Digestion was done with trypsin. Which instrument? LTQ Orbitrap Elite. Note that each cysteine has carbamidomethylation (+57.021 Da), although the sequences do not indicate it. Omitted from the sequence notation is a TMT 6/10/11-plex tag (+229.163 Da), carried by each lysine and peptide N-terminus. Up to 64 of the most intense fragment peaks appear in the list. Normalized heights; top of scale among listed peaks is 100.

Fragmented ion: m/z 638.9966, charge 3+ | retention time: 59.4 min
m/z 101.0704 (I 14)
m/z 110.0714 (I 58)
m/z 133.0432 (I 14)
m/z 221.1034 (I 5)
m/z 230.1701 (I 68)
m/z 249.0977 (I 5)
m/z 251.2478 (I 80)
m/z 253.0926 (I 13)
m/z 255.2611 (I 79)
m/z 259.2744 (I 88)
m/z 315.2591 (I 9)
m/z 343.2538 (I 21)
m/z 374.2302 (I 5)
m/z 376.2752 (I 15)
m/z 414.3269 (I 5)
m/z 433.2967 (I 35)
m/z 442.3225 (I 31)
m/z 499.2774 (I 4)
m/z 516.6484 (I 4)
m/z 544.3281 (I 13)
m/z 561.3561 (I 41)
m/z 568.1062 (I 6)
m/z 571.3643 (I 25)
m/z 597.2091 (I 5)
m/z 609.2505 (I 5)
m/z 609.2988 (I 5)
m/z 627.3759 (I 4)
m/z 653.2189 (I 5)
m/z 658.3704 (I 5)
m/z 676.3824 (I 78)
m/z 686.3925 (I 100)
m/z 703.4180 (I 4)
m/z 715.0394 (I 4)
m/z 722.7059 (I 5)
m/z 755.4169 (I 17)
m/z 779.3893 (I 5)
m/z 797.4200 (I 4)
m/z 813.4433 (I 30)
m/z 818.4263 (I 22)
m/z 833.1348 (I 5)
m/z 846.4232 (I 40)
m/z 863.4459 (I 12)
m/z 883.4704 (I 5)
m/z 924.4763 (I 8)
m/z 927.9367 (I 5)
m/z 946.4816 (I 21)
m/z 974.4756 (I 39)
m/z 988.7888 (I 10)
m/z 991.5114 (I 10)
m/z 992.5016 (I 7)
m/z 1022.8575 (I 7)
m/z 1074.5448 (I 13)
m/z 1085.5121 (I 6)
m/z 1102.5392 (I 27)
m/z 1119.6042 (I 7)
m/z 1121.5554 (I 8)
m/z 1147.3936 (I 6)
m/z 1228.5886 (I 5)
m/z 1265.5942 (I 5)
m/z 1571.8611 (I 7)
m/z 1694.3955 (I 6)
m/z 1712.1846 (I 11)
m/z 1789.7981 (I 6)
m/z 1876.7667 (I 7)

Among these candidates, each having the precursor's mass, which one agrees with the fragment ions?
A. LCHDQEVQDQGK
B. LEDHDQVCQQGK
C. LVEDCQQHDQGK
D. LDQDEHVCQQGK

Result: C, LVEDCQQHDQGK.

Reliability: very strong, 99%
Assigned peaks: 376.2752 (y1), 433.2967 (y2), 561.3561 (y3), 676.3824 (y4), 813.4433 (y5), 343.2538 (b1), 442.3225 (b2), 571.3643 (b3), 686.3925 (b4), 846.4232 (b5), 974.4756 (b6), 1102.5392 (b7), 544.3281 (y3-NH3), 658.3704 (y4-H2O), 924.4763 (y6-NH3), 1085.5121 (b7-NH3), 315.2591 (a1), 414.3269 (a2), 818.4263 (a5), 946.4816 (a6), 1074.5448 (a7), 253.0926 (internal-HD), 101.0704 (imm(Q)), 110.0714 (imm(H)), 133.0432 (imm(C(cam))), 230.1701 (whole tag)